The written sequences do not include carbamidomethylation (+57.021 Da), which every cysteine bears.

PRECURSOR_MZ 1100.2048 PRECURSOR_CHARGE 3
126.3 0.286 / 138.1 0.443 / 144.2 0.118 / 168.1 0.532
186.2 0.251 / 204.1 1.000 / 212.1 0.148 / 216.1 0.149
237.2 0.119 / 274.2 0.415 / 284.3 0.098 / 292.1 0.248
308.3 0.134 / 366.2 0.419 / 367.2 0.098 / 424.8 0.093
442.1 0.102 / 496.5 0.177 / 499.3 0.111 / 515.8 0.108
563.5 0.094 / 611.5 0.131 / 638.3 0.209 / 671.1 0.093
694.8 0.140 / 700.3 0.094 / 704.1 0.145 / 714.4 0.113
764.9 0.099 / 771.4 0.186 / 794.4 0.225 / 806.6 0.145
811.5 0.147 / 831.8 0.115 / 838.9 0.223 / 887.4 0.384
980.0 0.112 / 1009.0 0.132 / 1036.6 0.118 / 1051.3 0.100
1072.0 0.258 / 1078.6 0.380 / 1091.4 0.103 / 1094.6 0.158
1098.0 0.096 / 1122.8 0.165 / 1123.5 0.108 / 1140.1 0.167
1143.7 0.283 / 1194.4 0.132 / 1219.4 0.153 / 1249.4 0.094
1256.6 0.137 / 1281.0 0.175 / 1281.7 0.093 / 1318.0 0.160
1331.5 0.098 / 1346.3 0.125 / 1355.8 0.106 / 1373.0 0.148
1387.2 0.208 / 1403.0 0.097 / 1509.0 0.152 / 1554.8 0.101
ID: SGLDHKFQDDPDGLHQLDGTPLTAEDIVHK
Est. probability: 0.90
Molecular formula: C143H220N40O50
Calculated monoisotopic mass: 3297.5902 Da
Precursor error: +0.7 ppm
Share of listed intensity explained: 18%
From protein: Secretogranin-3 (SCG3, Q8WXD2)
Residues: 125-154
Taxon: Homo sapiens
Observed mass: 3297.593 Da
Fragment matches: y2 (284.3), y4 (496.5), y5 (611.5), y7 (811.5), y20²⁺ (1078.6), parent-H2O³⁺ (1094.6), y10 (1122.8), b10 (1143.7), y12 (1281.0), y24²⁺ (1331.5), b12 (1355.8), y14 (1509.0)

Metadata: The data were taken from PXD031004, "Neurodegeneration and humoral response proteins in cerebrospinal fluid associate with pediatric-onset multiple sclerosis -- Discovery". The biological material was derived from Homo sapiens. Recorded for this sample: material: cerebrospinal fluid; time: first demyelinating attack. Cleavage enzyme: trypsin. The instrument was Orbitrap Fusion. Fragments were measured at unit resolution, so match them within 0.5 m/z.